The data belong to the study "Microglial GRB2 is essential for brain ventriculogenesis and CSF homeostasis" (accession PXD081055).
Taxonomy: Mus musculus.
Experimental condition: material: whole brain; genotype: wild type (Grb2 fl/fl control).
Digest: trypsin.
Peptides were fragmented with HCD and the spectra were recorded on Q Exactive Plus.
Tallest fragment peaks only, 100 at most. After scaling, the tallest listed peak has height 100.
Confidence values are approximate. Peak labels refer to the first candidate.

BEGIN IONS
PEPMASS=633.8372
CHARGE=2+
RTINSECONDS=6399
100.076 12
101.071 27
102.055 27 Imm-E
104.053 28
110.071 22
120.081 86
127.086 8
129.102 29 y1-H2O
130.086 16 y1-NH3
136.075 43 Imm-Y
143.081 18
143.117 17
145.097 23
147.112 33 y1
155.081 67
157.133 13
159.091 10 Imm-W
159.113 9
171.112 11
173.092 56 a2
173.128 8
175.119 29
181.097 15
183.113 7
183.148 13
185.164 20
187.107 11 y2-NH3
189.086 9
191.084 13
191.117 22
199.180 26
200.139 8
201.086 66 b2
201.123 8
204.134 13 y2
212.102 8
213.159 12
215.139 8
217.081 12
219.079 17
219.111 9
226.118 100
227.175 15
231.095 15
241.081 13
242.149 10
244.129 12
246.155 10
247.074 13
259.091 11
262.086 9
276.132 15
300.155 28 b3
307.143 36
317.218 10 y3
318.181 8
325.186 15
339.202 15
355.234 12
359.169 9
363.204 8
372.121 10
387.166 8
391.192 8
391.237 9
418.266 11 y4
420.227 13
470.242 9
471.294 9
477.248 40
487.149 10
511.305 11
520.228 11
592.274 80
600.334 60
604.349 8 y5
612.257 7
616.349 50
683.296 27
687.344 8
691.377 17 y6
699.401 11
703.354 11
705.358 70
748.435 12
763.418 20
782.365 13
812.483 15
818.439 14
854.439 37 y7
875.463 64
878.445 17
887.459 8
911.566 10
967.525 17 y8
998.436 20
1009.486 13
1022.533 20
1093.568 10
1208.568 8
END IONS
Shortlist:
- AEVIYSWTLGK	very strong, 99%
Modified residues: none | Monoisotopic mass: 1265.6656 Da | Matched intensity: 21% | Backbone bonds with an ion: 9 of 10 | Source protein: Gamma-aminobutyric acid receptor subunit alpha-3 (Gabra3, P26049) | Protein positions: 217-227 | Organism: Mus musculus | Measured neutral mass: 1265.660 Da
Likely also present: LLQVLVPQVEK (2+), giving 227.175: b2 | 355.234: b3 | 600.334: y5 | 699.401: y6 | 812.483: y7